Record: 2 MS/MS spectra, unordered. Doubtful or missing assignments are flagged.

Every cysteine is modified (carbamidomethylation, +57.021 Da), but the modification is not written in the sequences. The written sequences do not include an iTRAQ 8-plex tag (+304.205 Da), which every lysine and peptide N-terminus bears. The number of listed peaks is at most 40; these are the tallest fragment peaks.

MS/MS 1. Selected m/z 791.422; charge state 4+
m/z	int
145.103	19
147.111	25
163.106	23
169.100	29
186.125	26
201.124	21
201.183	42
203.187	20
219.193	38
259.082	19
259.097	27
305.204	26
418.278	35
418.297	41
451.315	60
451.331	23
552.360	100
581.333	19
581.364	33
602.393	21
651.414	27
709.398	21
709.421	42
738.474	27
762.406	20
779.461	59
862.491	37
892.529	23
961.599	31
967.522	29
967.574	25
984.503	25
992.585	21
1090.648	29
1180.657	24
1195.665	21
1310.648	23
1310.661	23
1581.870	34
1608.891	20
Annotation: b1 at 418.297 | y1 at 451.315 | y2 at 552.360 | b2 at 581.364 | b3 at 709.421 | y4 at 738.474 | y6 at 967.522 | b5 at 984.503 | y8 at 1180.657 | b9-H2O at 1310.648 | y12 at 1608.891
First choice: LYQM[Oxidation]QAN[Deamidated]GTLLFPAINVNDSVTK [moderate, 75%] / LYQM[Oxidation]QANGTLLFPAINVNDSVTK at M+1 [very weak, 10%]
Either deamidation, or the instrument picked a heavier isotope.

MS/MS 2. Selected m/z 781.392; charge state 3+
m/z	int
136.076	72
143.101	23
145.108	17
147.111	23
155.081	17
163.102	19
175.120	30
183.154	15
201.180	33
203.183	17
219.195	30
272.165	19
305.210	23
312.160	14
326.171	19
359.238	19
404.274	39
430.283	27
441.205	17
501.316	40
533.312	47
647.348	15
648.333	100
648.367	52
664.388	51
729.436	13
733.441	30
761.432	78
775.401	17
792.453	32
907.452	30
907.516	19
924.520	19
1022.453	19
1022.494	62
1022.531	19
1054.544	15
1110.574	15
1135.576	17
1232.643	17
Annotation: imm(Y) at 136.076 | internal-GP at 155.081 | y1 at 175.120 | internal-PLD at 326.171 | y3 at 359.238 | b1 at 404.274 | y4 at 430.283 | y5 at 501.316 | y6-NH3 at 647.348 | y6 at 664.388 | a4 at 733.441 | b4 at 761.432 | precursor-H2O^3 at 775.401 | y8 at 907.452 | y9 at 1022.494 | b7 at 1110.574 | y10 at 1135.576 | y11 at 1232.643
First choice: VEN[Deamidated]LYEGPLDDQYAAAIR [strong, 95%]
Bond coverage: 11 of 17

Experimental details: The biological material was derived from Arachis hypogaea. Experimental condition: run type: fraction series; material: shell; extract: high-pH reversed-phase peptide fraction; itraq channels: mixed treatment conditions. Protease for the digest: trypsin. Tandem mass spectra were obtained on TripleTOF 5600.